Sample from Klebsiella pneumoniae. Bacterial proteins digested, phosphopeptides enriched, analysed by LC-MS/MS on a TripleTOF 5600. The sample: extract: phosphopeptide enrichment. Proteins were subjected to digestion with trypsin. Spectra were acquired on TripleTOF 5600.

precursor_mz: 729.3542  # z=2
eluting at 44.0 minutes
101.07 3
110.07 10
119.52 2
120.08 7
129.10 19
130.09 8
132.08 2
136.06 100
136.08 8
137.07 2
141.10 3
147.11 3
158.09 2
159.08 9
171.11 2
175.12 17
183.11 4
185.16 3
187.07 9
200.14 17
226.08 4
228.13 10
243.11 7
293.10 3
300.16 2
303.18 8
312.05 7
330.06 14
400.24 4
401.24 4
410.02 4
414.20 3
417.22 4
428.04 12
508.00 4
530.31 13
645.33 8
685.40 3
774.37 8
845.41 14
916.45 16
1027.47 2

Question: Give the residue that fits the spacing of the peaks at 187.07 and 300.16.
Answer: The residue mass of leucine or isoleucine (L/I) is 113.08, which matches the gap of 113.09.

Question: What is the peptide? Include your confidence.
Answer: DALNQAAEDLNQR
Reliability: 99%

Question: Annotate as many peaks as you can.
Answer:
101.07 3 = immonium Q
110.07 10 = ?
119.52 2 = ?
120.08 7 = ?
129.10 19 = ?
130.09 8 = ?
132.08 2 = ?
136.06 100 = ?
136.08 8 = ?
137.07 2 = ?
141.10 3 = ?
147.11 3 = ?
158.09 2 = y1-NH3
159.08 9 = a2
171.11 2 = ?
175.12 17 = y1
183.11 4 = ?
185.16 3 = ?
187.07 9 = b2
200.14 17 = ?
226.08 4 = ?
228.13 10 = ?
243.11 7 = ?
293.10 3 = ?
300.16 2 = b3
303.18 8 = y2
312.05 7 = ?
330.06 14 = ?
400.24 4 = ?
401.24 4 = ?
410.02 4 = ?
414.20 3 = b4
417.22 4 = y3
428.04 12 = ?
508.00 4 = ?
530.31 13 = y4
645.33 8 = y5
685.40 3 = ?
774.37 8 = y6
845.41 14 = y7
916.45 16 = y8
1027.47 2 = y9-NH3

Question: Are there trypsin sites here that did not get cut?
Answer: No.

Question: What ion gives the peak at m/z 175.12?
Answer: Assignment for m/z 175.12: y1, i.e. the last residue (R), charge 1+.

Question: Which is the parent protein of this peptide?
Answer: Cell division protein ZapA (zapA, A6TDS2), residues 25 to 37.

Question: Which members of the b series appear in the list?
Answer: b2, b3 and b4.